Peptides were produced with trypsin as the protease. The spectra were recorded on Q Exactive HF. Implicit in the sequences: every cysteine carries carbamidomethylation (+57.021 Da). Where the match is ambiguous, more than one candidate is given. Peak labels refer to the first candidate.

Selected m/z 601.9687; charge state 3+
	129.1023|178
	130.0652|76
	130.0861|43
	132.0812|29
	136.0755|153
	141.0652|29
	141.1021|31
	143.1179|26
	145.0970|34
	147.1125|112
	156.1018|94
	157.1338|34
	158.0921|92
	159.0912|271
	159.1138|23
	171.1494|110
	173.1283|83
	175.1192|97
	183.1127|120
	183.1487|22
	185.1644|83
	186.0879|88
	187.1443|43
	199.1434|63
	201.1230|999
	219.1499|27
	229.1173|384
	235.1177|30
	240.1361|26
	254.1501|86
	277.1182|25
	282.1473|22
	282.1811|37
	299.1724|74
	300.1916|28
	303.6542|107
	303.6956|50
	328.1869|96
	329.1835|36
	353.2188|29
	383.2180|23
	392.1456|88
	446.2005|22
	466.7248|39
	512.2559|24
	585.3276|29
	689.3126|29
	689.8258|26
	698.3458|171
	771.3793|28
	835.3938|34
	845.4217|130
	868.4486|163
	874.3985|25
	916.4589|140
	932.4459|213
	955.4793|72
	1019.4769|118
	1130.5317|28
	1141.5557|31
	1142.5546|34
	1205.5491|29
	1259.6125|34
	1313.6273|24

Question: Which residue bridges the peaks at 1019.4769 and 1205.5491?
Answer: It works out to 186.0722, which fits tryptophan (W) (residue mass 186.0793).

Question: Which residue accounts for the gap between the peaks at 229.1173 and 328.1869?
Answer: Gap: 99.0696 | Match: valine (V) | Residue mass: 99.0684

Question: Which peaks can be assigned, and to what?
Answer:
- y1, 147.1125
- y3^2+, 183.1127
- y4, 512.2559
- y6, 835.3938
- y7, 932.4459
- y7^2+, 466.7248
- y8, 1019.4769
- y9, 1205.5491
- y11^2+, 689.3126
- b2, 229.1173
- b3, 328.1869
- y1-18, 129.1023
- y1-17, 130.0861
- y7-64, 868.4486
- y8-64, 955.4793
- y9-64, 1141.5557
- a2, 201.1230
- a3, 300.1916
- internal VV-28, 171.1494
- internal VV, 199.1434
- internal PH, 235.1177
- internal TAWS, 446.2005
- Imm-W, 159.0912
- y9-64 M+1, 1142.5546

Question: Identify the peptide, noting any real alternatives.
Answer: DIVVTAWSPHWM(+15.99)FAK
Confidence in the match: high, 99%
Another precursor seems to contribute: NALVFEDVAFSVEHAR, charge 3, m/z 601.97; its peaks: y1 175.1192, b2 186.0879, b3 299.1724, y3 383.2180, y7 845.4217, y8 916.4589